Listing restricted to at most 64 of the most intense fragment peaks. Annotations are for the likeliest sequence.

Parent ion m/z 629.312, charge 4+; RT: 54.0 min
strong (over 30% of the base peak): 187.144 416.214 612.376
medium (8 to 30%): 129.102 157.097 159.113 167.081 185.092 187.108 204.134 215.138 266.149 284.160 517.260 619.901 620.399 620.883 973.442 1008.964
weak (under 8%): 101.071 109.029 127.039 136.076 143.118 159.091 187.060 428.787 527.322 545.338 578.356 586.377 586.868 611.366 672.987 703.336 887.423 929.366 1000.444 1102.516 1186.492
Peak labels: y1-H2O at 129.102, int. PS-CO at 157.097, imm W at 159.091, int. PS-H2O at 167.081, int. PS at 185.092, y2-NH3 at 187.108, a2 at 187.144, y2 at 204.134, b2 at 215.138, int. PSV-H2O at 266.149, int. PSV at 284.160, y4 at 416.214, y5 at 517.260, y18+++ at 672.987, y6 at 703.336, y15++ at 887.423, y17++ at 973.442, y18-NH3++ at 1000.444, y18++ at 1008.964
First choice: TIPSVAGDWDRSPDSVKWTPDGK (prob. 90%)
Matched intensity: 65%; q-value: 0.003; Protein: Dipeptidyl-peptidase 5 (AFUA_2G09030, P0C959); Location: 329-351

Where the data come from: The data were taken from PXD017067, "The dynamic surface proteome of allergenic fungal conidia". Protein digestion was performed with trypsin. Tandem mass spectra were obtained on Q Exactive.